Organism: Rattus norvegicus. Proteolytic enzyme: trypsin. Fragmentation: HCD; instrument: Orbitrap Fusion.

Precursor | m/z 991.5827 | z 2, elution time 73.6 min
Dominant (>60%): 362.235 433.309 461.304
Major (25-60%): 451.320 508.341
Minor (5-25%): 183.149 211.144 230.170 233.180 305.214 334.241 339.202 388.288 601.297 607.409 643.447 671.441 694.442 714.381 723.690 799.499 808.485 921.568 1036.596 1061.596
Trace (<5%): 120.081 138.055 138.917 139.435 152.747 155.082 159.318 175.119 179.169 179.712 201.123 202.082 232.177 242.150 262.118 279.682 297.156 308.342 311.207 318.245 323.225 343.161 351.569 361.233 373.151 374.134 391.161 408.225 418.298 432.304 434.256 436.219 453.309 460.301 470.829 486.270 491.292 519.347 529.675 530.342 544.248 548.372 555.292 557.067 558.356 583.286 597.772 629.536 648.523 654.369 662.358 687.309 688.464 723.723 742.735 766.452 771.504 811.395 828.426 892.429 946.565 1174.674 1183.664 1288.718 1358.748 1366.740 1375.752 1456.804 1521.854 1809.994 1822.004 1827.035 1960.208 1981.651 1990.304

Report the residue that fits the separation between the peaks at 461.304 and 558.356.
For a gap of 97.052, the match is proline (P), with residue mass 97.053.

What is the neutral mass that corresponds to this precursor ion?
Take the m/z, subtract 1.00728, multiply what remains by 2, and you get 1981.151 Da.

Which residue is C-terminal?
Lysine, K.

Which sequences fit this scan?
[TMTpro]-GVPLQFDINSVGK[TMTpro] 0.99

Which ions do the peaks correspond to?
451.320 is y1 +K[TMTpro], 508.341 is y2 +G, 607.409 is y3 +V, 694.442 is y4 +S, 808.485 is y5 +N, 921.568 is y6 +I, 1036.596 is y7 +D, 1183.664 is y8 +F, 1521.854 is y11 +PLQ, 362.235 is b1 +[TMTpro]-G, 461.304 is b2 +V, 558.356 is b3 +P, 671.441 is b4 +L, 799.499 is b5 +Q, 946.565 is b6 +F, 1061.596 is b7 +D, 1174.674 is b8 +I, 1288.718 is b9 +N, 1375.752 is b10 +S, 1456.804 is b11-H2O, 334.241 is a1, 433.309 is a2, 643.447 is a4, 771.504 is a5, 183.149 is int PL-CO, 202.082 is int NS, 211.144 is int PL, 242.150 is int LQ, 339.202 is int PLQ, 343.161 is int DIN, 391.161 is int QFD, 486.270 is int PLQF, 601.297 is int PLQFD, 714.381 is int PLQFDI, 120.081 is immonium F, 305.214 is cleaved tag